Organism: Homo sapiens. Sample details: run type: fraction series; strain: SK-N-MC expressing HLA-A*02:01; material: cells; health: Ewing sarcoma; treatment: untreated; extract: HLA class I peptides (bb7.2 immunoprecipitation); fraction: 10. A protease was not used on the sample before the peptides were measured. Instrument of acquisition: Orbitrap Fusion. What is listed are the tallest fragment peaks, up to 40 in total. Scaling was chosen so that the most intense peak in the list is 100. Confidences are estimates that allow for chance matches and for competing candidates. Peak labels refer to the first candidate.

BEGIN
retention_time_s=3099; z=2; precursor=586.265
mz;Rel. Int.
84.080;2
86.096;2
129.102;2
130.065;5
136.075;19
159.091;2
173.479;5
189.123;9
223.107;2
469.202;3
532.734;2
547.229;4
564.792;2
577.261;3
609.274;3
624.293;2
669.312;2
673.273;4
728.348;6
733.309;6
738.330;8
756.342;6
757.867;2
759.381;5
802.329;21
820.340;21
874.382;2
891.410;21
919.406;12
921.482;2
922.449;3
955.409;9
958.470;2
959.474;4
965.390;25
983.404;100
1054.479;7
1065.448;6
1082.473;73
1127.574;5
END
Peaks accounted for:
189.12,y2 +VA
547.23,b4
733.31,b5 +W
820.34,b6 +S
983.40,b7 +Y
1082.47,b8 +V
669.31,b5-CH4SO
756.34,b6-CH4SO
802.33,b6-H2O
919.41,b7-CH4SO
965.39,b7-H2O
1065.45,b8-NH3
532.73,b8-H2O++
955.41,a7
1054.48,a8
577.26,parent-H2O++
136.08,immonium Y
159.09,immonium W
Top candidate: RM[Oxidation]NEWSYVA
Estimated confidence: 99%
Other candidates: n/a
Molecular formula: C51H74N14O16S
Calculated monoisotopic mass: 1170.5128 Da
Matched intensity: 78%
Bond coverage: 5 of 8
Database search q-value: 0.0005
Source protein: Kelch-like protein 9 (KLHL9, Q9P2J3)
Position in protein: 422-430
Protein's organism: Homo sapiens
Order taken from the database: R1-E4